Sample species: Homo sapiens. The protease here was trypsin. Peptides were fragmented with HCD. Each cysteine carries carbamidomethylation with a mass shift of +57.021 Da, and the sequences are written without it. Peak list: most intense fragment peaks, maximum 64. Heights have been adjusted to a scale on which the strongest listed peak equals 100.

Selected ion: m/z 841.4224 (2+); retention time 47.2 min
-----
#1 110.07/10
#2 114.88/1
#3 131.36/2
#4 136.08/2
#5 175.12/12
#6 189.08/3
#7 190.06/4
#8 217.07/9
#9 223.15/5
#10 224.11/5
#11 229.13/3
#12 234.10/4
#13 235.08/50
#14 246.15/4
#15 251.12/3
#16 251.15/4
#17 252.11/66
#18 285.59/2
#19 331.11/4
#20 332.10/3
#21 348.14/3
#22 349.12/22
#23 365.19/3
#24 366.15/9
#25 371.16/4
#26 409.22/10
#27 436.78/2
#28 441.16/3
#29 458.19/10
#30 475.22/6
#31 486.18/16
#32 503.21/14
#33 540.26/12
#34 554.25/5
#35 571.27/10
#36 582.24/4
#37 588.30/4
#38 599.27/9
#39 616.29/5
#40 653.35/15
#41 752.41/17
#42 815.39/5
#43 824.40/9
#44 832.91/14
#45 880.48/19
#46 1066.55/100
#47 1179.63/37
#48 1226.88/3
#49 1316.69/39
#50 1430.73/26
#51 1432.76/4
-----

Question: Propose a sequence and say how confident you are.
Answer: NHNHIWQVLMYAR (99%)

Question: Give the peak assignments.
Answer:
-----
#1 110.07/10 [imm(H)]
#2 114.88/1 [unassigned]
#3 131.36/2 [unassigned]
#4 136.08/2 [imm(Y)]
#5 175.12/12 [y1]
#6 189.08/3 [unassigned]
#7 190.06/4 [unassigned]
#8 217.07/9 [unassigned]
#9 223.15/5 [internal HI-28]
#10 224.11/5 [a2]
#11 229.13/3 [y2-17]
#12 234.10/4 [b2-18]
#13 235.08/50 [b2-17]
#14 246.15/4 [y2]
#15 251.12/3 [unassigned]
#16 251.15/4 [internal HI]
#17 252.11/66 [b2]
#18 285.59/2 [unassigned]
#19 331.11/4 [unassigned]
#20 332.10/3 [unassigned]
#21 348.14/3 [b3-18]
#22 349.12/22 [b3-17]
#23 365.19/3 [internal NHI]
#24 366.15/9 [b3]
#25 371.16/4 [unassigned]
#26 409.22/10 [y3]
#27 436.78/2 [unassigned]
#28 441.16/3 [unassigned]
#29 458.19/10 [unassigned]
#30 475.22/6 [a4]
#31 486.18/16 [b4-17]
#32 503.21/14 [b4]
#33 540.26/12 [y4]
#34 554.25/5 [unassigned]
#35 571.27/10 [unassigned]
#36 582.24/4 [unassigned]
#37 588.30/4 [a5]
#38 599.27/9 [b5-17]
#39 616.29/5 [b5]
#40 653.35/15 [y5]
#41 752.41/17 [y6]
#42 815.39/5 [unassigned]
#43 824.40/9 [unassigned]
#44 832.91/14 [precursor-17^2+]
#45 880.48/19 [y7]
#46 1066.55/100 [y8]
#47 1179.63/37 [y9]
#48 1226.88/3 [unassigned]
#49 1316.69/39 [y10]
#50 1430.73/26 [y11]
#51 1432.76/4 [unassigned]
-----

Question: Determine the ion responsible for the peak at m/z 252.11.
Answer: For m/z 252.11, the assignment is b2: the first 2 residues (NH), charge 1+.

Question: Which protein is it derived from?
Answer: AKT-interacting protein (AKTIP, Q9H8T0), residues 170 to 182.